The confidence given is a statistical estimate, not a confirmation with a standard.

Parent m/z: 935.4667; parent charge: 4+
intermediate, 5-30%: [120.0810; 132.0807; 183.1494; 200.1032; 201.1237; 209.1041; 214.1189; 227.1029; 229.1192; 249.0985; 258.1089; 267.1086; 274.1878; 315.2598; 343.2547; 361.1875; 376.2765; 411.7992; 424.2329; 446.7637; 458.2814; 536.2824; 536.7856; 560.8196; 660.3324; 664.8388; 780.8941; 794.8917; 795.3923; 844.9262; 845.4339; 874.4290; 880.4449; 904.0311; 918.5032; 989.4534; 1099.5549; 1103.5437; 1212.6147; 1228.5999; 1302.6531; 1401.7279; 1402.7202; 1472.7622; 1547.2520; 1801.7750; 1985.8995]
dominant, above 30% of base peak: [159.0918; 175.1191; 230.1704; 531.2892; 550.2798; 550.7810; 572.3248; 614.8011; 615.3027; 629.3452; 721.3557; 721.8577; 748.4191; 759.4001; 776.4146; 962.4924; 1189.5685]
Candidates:
1. [+229.1629]-LNDGFWHEVNFVAQENHAVISIDDVEGAEVR (0.98)
Modified residues: a TMT 6/10/11-plex tag on the N-terminus; Calculated mass: 3737.8277 Da; Error: +2.7 ppm; Matched intensity: 77%; Neutral mass: 3737.838 Da
Labelled peaks:
175.1191 → y1
274.1878 → y2
531.2892 → y5
660.3324 → y6
759.4001 → y7
874.4290 → y8
989.4534 → y9
1189.5685 → y11
1302.6531 → y12
1401.7279 → y13
1472.7622 → y14
343.2547 → b1
572.3248 → b3
629.3452 → b4
776.4146 → b5
962.4924 → b6
1099.5549 → b7
550.2798 → b7^2+
1228.5999 → b8
614.8011 → b8^2+
721.3557 → b10^2+
794.8917 → b11^2+
1547.2520 → y27-17^2+
315.2598 → a1
748.4191 → a5
200.1032 → internal-AQ
201.1237 → internal-IS
209.1041 → internal-HA
214.1189 → internal-VN
229.1192 → internal-EV
249.0985 → internal-HE-18
258.1089 → internal-QE
267.1086 → internal-HE
361.1875 → internal-VNF
120.0810 → F immonium
159.0918 → W immonium
230.1704 → whole tag
550.7810 → b7^2+ iso1
615.3027 → b8^2+ iso1
1402.7202 → y13 iso1

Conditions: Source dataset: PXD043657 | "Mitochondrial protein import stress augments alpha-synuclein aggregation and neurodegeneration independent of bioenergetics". The sample is from Mus musculus. Sample conditions: material: spinal cord, Triton X-100 insoluble fraction; extract: 0.5% Triton X-100 insoluble fraction. The proteins underwent trypsin digestion. Tandem mass spectra were obtained on Orbitrap Fusion Lumos.